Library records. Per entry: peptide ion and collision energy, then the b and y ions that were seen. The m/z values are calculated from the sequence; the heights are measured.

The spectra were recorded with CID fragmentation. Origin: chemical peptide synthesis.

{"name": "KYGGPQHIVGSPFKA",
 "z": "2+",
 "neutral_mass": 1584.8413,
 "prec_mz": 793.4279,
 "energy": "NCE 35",
 "peaks": [[292.17, 1, "b2"], [365.22, 1, "y3"], [406.21, 2, "b4"], [441.24, 1, "b8^2"], [462.27, 18, "y4"], [478.27, 2, "y9^2"], [490.77, 1, "b9^2"], [503.26, 1, "b5"], [542.30, 2, "y10^2"], [549.30, 5, "y5"], [562.80, 3, "b11^2"], [590.83, 3, "y11^2"], [606.32, 23, "y6"], [611.32, 7, "b12^2"], [619.34, 6, "y12^2"], [631.32, 6, "b6"], [647.85, 19, "y13^2"], [684.86, 51, "b13^2"], [705.39, 22, "y7"], [729.38, 58, "y14^2"], [748.90, 100, "b14^2"], [768.38, 11, "b7"], [818.48, 8, "y8"], [881.46, 25, "b8"], [955.54, 13, "y9"], [980.53, 37, "b9"], [1037.55, 11, "b10"], [1083.59, 2, "y10"], [1124.58, 37, "b11"], [1180.65, 5, "y11"], [1221.64, 3, "b12"], [1237.67, 5, "y12"], [1294.69, 10, "y13"], [1368.71, 21, "b13"], [1457.75, 6, "y14"]]}

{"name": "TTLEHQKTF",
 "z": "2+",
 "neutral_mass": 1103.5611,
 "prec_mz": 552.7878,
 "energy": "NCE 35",
 "peaks": [[166.09, 4, "y1"], [203.10, 7, "b2"], [267.13, 21, "y2"], [316.19, 1, "b3"], [330.68, 2, "y5^2"], [395.23, 8, "y3"], [419.72, 10, "b7^2"], [445.23, 5, "b4"], [451.74, 22, "y7^2"], [470.25, 100, "b8^2"], [502.26, 9, "y8^2"], [523.29, 12, "y4"], [582.29, 11, "b5"], [660.35, 22, "y5"], [710.35, 14, "b6"], [789.39, 11, "y6"], [838.44, 44, "b7"], [902.47, 14, "y7"], [939.49, 2, "b8"]]}

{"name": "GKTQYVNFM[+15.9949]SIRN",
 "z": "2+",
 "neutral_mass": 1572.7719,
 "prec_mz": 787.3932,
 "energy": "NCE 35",
 "peaks": [[287.17, 7, "b3"], [289.16, 13, "y2"], [402.25, 7, "y3"], [415.23, 7, "b4"], [489.28, 30, "y4"], [543.26, 7, "b9^2"], [578.29, 13, "b5"], [636.31, 27, "y5"], [677.36, 33, "b6"], [694.84, 7, "y11^2"], [721.37, 80, "b12^2"], [758.88, 3, "y12^2"], [897.42, 100, "y7"], [938.47, 10, "b8"], [996.49, 80, "y8"], [1085.51, 13, "b9"], [1159.56, 63, "y9"], [1172.54, 3, "b10"], [1285.62, 13, "b11"], [1287.61, 27, "y10"], [1388.66, 30, "y11"]]}

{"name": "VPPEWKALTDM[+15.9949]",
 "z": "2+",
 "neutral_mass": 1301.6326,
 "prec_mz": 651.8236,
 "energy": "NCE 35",
 "peaks": [[197.13, 4, "b2"], [281.08, 2, "y2"], [382.13, 4, "y3"], [423.22, 3, "b4"], [495.21, 2, "y4"], [505.24, 2, "y8^2"], [511.79, 2, "b9^2"], [553.76, 22, "y9^2"], [566.25, 8, "y5"], [569.30, 9, "b10^2"], [602.29, 100, "y10^2"], [609.30, 12, "b5"], [694.34, 6, "y6"], [737.40, 5, "b6"], [808.44, 3, "b7"], [880.42, 9, "y7"], [921.52, 6, "b8"], [1009.47, 2, "y8"], [1022.57, 3, "b9"], [1106.52, 68, "y9"], [1137.59, 3, "b10"]]}

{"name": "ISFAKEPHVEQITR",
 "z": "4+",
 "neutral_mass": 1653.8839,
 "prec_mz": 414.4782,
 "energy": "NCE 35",
 "peaks": [[201.12, 5, "b2"], [276.17, 20, "y2"], [338.69, 6, "b6^2"], [373.21, 3, "y6^2"], [380.20, 4, "b10^3"], [389.25, 9, "y3"], [422.89, 1, "b11^3"], [436.57, 1, "y11^3"], [441.74, 3, "y7^2"], [455.74, 5, "b8^2"], [485.60, 27, "y12^3"], [490.27, 22, "y8^2"], [505.28, 1, "b9^2"], [514.61, 100, "y13^3"], [517.31, 4, "y4"], [547.32, 1, "b5"], [569.80, 5, "b10^2"], [633.83, 27, "b11^2"], [646.35, 2, "y5"], [654.36, 2, "y11^2"], [676.37, 1, "b6"]]}

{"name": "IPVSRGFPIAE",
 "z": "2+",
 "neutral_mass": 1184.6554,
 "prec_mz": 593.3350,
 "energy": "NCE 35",
 "peaks": [[211.14, 12, "b2"], [219.10, 22, "y2"], [310.21, 4, "b3"], [332.18, 1, "y3"], [379.22, 3, "b7^2"], [395.22, 3, "y7^2"], [397.24, 2, "b4"], [427.75, 37, "b8^2"], [429.23, 85, "y4"], [484.29, 34, "b9^2"], [488.27, 3, "y9^2"], [519.81, 26, "b10^2"], [536.79, 75, "y10^2"], [553.35, 9, "b5"], [576.30, 10, "y5"], [610.37, 3, "b6"], [633.32, 6, "y6"], [757.44, 100, "b7"], [789.43, 4, "y7"], [854.49, 11, "b8"], [876.46, 8, "y8"], [967.57, 40, "b9"], [975.53, 16, "y9"], [1038.61, 10, "b10"], [1072.58, 8, "y10"]]}

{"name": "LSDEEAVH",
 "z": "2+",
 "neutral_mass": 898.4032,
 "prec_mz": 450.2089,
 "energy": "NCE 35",
 "peaks": [[156.08, 7, "y1"], [201.12, 32, "b2"], [255.15, 3, "y2"], [316.15, 7, "b3"], [326.18, 9, "y3"], [350.15, 6, "y6^2"], [393.67, 4, "y7^2"], [455.22, 3, "y4"], [574.24, 4, "b5"], [584.27, 18, "y5"], [645.27, 3, "b6"], [699.29, 100, "y6"], [744.34, 3, "b7"], [786.33, 35, "y7"]]}

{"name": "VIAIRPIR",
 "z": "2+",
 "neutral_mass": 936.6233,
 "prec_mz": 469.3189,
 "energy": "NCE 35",
 "peaks": [[175.12, 93, "y1"], [213.16, 63, "b2"], [271.18, 5, "y4^2"], [284.20, 33, "b3"], [288.20, 5, "y2"], [325.72, 7, "b6^2"], [327.72, 19, "y5^2"], [363.24, 56, "y6^2"], [382.26, 5, "b7^2"], [385.26, 88, "y3"], [397.28, 5, "b4"], [419.78, 47, "y7^2"], [541.36, 9, "y4"], [553.38, 47, "b5"], [650.43, 7, "b6"], [654.44, 9, "y5"], [725.48, 40, "y6"], [763.52, 100, "b7"]]}

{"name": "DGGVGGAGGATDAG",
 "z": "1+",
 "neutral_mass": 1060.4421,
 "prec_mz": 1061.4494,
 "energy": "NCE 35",
 "peaks": [[491.21, 1, "y6"], [514.23, 4, "b7"], [548.23, 13, "y7"], [571.25, 3, "b8"], [619.27, 6, "y8"], [628.27, 5, "b9"], [676.29, 12, "y9"], [699.31, 25, "b10"], [733.31, 48, "y10"], [800.35, 19, "b11"], [832.38, 8, "y11"], [889.40, 19, "y12"], [915.38, 57, "b12"], [946.42, 6, "y13"], [986.42, 100, "b13"]]}

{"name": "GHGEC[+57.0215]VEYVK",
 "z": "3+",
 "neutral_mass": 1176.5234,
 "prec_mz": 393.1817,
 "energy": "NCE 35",
 "peaks": [[147.11, 8, "y1"], [246.18, 3, "y2"], [252.11, 2, "b3"], [269.65, 6, "y4^2"], [271.09, 20, "b5^2"], [319.18, 9, "y5^2"], [320.63, 100, "b6^2"], [381.15, 17, "b4"], [385.15, 27, "b7^2"], [399.20, 2, "y6^2"], [409.24, 32, "y3"], [466.68, 9, "b8^2"], [516.22, 19, "b9^2"], [538.29, 99, "y4"], [541.18, 13, "b5"], [560.76, 2, "y9^2"], [637.36, 11, "y5"], [640.25, 8, "b6"]]}

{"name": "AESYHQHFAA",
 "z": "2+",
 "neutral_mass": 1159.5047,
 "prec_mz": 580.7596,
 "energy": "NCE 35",
 "peaks": [[201.09, 3, "b2"], [288.12, 2, "b3"], [308.16, 4, "y3"], [355.67, 2, "y6^2"], [427.18, 8, "b7^2"], [437.20, 2, "y7^2"], [445.22, 3, "y4"], [451.18, 2, "b4"], [480.72, 25, "y8^2"], [500.72, 46, "b8^2"], [536.24, 100, "b9^2"], [545.24, 11, "y9^2"], [573.28, 2, "y5"], [588.24, 2, "b5"], [710.34, 6, "y6"], [716.30, 5, "b6"], [853.36, 18, "b7"], [873.40, 1, "y7"], [960.43, 7, "y8"], [1000.43, 4, "b8"]]}

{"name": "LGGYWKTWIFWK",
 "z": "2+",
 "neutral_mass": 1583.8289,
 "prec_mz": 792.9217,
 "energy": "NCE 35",
 "peaks": [[333.19, 35, "y2"], [391.20, 9, "b4"], [480.26, 43, "y3"], [504.79, 9, "y7^2"], [553.30, 9, "b9^2"], [577.28, 35, "b5"], [593.34, 30, "y4"], [597.83, 13, "y8^2"], [626.83, 4, "b10^2"], [679.36, 26, "y9^2"], [705.37, 22, "b6"], [707.87, 39, "y10^2"], [719.87, 22, "b11^2"], [736.38, 100, "y11^2"], [779.42, 39, "y5"], [806.42, 9, "b7"], [880.47, 87, "y6"], [992.50, 26, "b8"], [1008.57, 65, "y7"], [1105.58, 61, "b9"], [1194.65, 57, "y8"], [1252.65, 87, "b10"], [1438.73, 39, "b11"]]}

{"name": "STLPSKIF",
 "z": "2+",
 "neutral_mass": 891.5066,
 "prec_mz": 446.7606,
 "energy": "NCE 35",
 "peaks": [[166.09, 7, "y1"], [189.09, 7, "b2"], [279.17, 2, "y2"], [296.18, 3, "y5^2"], [302.17, 10, "b3"], [352.72, 33, "y6^2"], [403.24, 3, "y7^2"], [494.30, 2, "y4"], [591.35, 100, "y5"], [614.35, 2, "b6"], [704.43, 19, "y6"], [727.43, 17, "b7"]]}